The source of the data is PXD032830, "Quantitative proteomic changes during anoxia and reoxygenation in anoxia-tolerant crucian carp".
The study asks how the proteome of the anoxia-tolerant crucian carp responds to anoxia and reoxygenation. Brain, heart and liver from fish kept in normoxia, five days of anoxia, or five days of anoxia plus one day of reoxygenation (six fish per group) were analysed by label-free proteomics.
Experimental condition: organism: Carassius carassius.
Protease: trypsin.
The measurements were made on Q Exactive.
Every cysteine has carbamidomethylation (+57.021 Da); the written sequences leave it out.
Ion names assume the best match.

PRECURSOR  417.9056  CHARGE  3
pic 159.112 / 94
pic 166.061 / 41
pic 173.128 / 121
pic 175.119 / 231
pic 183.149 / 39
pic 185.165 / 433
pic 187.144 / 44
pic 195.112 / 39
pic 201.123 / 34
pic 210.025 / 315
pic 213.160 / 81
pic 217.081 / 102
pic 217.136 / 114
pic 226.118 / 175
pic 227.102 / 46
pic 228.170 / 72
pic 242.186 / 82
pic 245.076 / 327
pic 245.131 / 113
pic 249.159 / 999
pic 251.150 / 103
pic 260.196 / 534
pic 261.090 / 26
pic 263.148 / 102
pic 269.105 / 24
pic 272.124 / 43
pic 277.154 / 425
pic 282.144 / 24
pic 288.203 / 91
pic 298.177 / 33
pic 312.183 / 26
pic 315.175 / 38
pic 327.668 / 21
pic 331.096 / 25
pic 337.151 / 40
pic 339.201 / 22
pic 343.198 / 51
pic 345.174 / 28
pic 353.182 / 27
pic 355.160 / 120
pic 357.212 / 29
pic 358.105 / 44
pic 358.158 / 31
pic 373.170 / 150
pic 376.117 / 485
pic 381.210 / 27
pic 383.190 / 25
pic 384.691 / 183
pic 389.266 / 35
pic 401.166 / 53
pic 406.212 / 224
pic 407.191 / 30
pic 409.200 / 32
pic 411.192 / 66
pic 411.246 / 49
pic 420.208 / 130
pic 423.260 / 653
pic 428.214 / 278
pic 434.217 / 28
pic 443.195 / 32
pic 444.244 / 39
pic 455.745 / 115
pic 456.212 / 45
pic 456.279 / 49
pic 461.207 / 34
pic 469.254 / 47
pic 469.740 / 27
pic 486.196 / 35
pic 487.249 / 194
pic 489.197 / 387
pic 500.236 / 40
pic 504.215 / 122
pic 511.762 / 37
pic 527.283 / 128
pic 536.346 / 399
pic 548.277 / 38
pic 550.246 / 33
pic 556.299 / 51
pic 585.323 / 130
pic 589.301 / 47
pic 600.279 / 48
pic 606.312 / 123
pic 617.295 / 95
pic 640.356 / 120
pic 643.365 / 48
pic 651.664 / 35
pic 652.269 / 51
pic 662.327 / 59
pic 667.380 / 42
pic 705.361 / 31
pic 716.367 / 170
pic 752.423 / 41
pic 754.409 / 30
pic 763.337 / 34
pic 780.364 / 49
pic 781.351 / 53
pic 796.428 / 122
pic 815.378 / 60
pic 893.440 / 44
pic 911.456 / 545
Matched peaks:
260.196 → y2
423.260 → y3
536.346 → y4
667.380 → y5
796.428 → y6
911.456 → y7
213.160 → b2
456.279 → b4
585.323 → b5
716.367 → b6
242.186 → y2-H2O
893.440 → y7-H2O
511.762 → y8-NH3++
185.165 → a2
343.198 → int VKD
355.160 → int KDE-H2O
358.105 → int DEM-H2O
373.170 → int KDE
376.117 → int DEM
489.197 → int DEML
504.215 → int KDEM
Candidate: LVKDEMLYIK, probability 99%
PTMs: none
Monoisotopic mass: 1250.6944 Da
Precursor mass error: +0.4 ppm
Share of listed intensity explained: 40%
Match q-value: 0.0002
Neutral mass: 1250.695 Da
Stretches of unproven order: L1-V2, I9-K10